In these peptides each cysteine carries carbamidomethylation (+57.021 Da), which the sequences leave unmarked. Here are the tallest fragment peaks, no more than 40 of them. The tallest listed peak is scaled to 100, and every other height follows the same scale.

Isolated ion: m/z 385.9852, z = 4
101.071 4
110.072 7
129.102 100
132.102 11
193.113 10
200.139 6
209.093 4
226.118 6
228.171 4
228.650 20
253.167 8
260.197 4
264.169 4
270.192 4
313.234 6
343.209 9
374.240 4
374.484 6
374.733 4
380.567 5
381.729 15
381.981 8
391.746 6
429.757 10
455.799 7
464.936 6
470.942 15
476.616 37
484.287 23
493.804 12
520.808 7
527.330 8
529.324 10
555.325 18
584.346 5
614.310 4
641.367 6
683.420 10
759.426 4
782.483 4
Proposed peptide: IRDVAKVKQENKL, near certain, 99%
Mods: none; Chemical formula: C67H121N21O20; Calculated mass: 1539.9097 Da; Backbone bonds with an ion: 11 of 12; Precursor neutral mass: 1539.912 Da; Residues the ladder does not order: Q9-E10
Fragment annotation:
imm Q	101.071
y1+	132.102
b3++	193.113
internal-AK	200.139
internal-KV	228.171
b2-NH3+	253.167
y2+	260.197
b2+	270.192
y3+	374.240
prec-NH3++++	381.729
prec-NH3++++ iso1	381.981
b7++	391.746
y7++	429.757
b8++	455.799
y12+++	476.616
b4+	484.287
y8++	493.804
y9-NH3++	520.808
a5+	527.330
y9++	529.324
b5+	555.325
b10++	584.346
y5-NH3+	614.310
b11++	641.367
b6+	683.420
b7+	782.483

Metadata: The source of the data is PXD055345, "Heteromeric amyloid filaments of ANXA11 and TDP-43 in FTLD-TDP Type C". Sample source (organism): Homo sapiens. Sample conditions: material: prefrontal cortex, sarkosyl-insoluble filament extract; clinical group: FTLD-TDP type C; extract: sarkosyl-insoluble, chymotrypsin digest; fraction: 3. Digest: chymotrypsin. These are HCD spectra acquired on Q Exactive Plus.